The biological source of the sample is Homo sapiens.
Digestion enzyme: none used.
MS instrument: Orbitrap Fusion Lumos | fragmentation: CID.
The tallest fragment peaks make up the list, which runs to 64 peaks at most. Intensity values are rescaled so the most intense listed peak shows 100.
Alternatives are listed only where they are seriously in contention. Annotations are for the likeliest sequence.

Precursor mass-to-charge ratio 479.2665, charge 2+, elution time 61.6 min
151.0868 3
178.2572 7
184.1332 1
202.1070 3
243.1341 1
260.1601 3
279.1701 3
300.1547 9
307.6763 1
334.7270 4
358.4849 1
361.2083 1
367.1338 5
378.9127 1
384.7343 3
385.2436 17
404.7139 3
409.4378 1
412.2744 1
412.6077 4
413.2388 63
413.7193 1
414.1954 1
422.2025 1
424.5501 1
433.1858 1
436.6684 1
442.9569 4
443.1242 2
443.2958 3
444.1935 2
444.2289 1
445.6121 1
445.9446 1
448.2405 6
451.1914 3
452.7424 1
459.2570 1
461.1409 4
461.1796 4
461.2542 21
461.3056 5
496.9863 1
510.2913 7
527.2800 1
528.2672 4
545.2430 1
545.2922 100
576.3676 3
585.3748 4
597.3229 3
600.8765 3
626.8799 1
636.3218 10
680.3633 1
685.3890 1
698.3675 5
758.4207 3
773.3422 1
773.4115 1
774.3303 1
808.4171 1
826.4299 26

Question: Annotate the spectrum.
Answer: y2 = 260.1601 | y3 = 361.2083 | y4 = 448.2405 | y5 = 545.2922 | b3 = 300.1547 | b4 = 413.2388 | b5 = 510.2913 | b6 = 597.3229 | b7 = 698.3675 | b8 = 826.4299 | y2-NH3 = 243.1341 | y5-H2O = 527.2800 | y5-NH3 = 528.2672 | b7-H2O = 680.3633 | b8-H2O = 808.4171 | a4 = 385.2436 | int(PSTQ) = 414.1954

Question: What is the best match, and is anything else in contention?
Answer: IADLPSTQL - 0.99

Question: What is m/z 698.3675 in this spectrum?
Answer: m/z 698.3675 is assigned as b7, that is, the first 7 residues (IADLPST), charge 1+.

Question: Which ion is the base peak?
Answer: m/z 545.2922 is assigned as y5, that is, the last 5 residues (PSTQL), charge 1+.

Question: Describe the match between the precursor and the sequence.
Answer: Calculated m/z 479.2662 implies an error of +0.6 ppm.